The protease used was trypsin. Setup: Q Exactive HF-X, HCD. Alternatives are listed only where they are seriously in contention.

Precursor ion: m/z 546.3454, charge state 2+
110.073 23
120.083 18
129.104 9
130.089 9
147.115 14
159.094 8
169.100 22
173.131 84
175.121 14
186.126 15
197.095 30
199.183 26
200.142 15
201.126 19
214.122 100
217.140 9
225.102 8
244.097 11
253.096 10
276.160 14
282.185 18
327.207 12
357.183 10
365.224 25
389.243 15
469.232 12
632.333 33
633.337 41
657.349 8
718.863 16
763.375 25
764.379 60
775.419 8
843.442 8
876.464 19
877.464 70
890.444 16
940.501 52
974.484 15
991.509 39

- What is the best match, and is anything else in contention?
  ISILYLLEK [0.95]

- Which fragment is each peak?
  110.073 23 none
120.083 18 none
129.104 9 none
130.089 9 y1-NH3
147.115 14 y1
159.094 8 none
169.100 22 none
173.131 84 a2
175.121 14 none
186.126 15 none
197.095 30 none
199.183 26 none
200.142 15 none
201.126 19 b2
214.122 100 none
217.140 9 none
225.102 8 none
244.097 11 none
253.096 10 none
276.160 14 y2
282.185 18 none
327.207 12 none
357.183 10 none
365.224 25 none
389.243 15 y3
469.232 12 none
632.333 33 none
633.337 41 none
657.349 8 none
718.863 16 none
763.375 25 none
764.379 60 none
775.419 8 none
843.442 8 none
876.464 19 none
877.464 70 none
890.444 16 none
940.501 52 none
974.484 15 none
991.509 39 none

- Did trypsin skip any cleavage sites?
  No missed sites.

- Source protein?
  Metalloregulator ArsR/SmtB family transcription factor (MX635_08135, A0AAW8R9L3, Carnobacterium divergens), residues 29 to 37; number of other genes with the same peptide: 1.